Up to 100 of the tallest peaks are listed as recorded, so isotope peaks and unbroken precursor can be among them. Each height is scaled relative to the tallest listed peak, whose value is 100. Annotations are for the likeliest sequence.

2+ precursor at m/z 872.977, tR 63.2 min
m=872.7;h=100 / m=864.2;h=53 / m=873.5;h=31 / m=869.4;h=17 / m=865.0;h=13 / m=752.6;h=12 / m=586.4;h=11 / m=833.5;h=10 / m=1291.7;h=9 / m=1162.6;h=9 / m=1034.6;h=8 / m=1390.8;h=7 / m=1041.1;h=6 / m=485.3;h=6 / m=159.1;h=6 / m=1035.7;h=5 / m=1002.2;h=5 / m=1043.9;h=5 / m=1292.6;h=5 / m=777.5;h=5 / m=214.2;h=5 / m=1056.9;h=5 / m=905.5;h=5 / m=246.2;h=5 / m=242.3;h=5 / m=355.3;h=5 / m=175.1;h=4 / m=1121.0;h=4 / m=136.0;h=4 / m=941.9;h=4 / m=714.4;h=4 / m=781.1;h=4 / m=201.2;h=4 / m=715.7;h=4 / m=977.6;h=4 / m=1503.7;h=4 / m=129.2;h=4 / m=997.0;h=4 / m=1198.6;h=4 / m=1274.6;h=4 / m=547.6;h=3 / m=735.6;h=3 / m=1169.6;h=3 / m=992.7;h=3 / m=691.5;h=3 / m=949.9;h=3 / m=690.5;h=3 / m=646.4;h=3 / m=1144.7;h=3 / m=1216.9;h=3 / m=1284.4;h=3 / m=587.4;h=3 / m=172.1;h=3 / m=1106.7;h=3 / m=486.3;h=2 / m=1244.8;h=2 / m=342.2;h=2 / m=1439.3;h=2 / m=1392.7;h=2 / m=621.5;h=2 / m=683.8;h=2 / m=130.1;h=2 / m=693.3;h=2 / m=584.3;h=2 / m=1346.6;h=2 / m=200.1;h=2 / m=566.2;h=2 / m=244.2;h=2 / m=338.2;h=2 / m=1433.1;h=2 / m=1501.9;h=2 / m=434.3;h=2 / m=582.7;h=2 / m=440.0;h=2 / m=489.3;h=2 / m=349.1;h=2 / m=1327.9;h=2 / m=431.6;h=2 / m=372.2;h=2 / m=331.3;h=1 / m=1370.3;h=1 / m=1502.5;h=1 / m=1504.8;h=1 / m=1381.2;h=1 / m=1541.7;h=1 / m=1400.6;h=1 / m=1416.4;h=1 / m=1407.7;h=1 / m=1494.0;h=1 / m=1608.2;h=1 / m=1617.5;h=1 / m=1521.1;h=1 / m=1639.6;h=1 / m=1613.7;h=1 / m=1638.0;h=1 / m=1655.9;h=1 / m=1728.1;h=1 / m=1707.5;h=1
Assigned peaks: 175.1: y1 +R, 434.3: y3 +QM, 905.5: y7, 1034.6: y8 +E, 1162.6: y9 +K, 1291.7: y10 +E, 646.4: y10^2+, 1390.8: y11 +V, 752.6: y12^2+ +L, 242.3: b2 +QI, 355.3: b3 +L, 1198.6: b10, 1144.7: y9-H2O, 1274.6: y10-NH3, 338.2: b3-NH3, 214.2: a2, 864.2: precursor-H2O^2+, 1035.7: y8 isotope, 1292.6: y10 isotope
Interpretation: QILVEKENMILQMR
Confidence: 99%
Close rivals: none found
Modifications: none | Molecular formula: C75H133N21O22S2 | Intensity explained: 29% | Bonds covered: 9 of 13 | Species: Homo sapiens | Neutral mass: 1743.939 Da

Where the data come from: Sample from Homo sapiens. The sample: strain: MDA-MB-231; material: cell lysate; treatment: plated on fibrillar type I collagen; time: 90 min on collagen; extract: anti-GFP immunoprecipitation (GFP-Trap), on-bead digest. Peptides were produced with trypsin as the protease. Fragmentation was carried out by HCD, with Orbitrap Fusion as the instrument. Fragments were measured at unit resolution, so match them within 0.5 m/z.